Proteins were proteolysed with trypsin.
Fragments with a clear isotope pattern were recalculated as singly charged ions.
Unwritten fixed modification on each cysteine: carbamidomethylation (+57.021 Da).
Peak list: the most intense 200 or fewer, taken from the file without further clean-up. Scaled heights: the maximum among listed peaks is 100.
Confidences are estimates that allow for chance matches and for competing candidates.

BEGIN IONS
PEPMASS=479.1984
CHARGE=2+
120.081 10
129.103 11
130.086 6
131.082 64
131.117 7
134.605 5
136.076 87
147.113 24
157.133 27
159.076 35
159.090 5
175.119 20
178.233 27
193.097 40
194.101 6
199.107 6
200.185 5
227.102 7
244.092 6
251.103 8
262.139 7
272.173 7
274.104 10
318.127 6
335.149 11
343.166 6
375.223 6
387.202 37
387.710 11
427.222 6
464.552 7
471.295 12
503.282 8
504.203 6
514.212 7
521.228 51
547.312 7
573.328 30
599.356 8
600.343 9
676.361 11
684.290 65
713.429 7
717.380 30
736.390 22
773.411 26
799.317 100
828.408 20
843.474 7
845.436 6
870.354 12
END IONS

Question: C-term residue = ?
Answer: Arginine, R.

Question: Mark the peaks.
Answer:
- y1, 175.119
- y2, 335.149
- y3, 521.228
- y4, 684.290
- y5, 799.317
- y6, 870.354
- b2, 159.076
- b3, 274.104
- y3-NH3, 504.203
- a2, 131.082
- imm(Y), 136.076
- imm(W), 159.090

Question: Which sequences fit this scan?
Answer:
* SADYWCR: 0.99

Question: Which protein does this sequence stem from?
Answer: Dihydropyrimidine dehydrogenase [NADP(+)] (LOC113494686, A0A7E5VKS0, Trichoplusia ni), residues 613 to 619.

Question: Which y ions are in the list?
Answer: y1, y2, y3, y4, y5 and y6.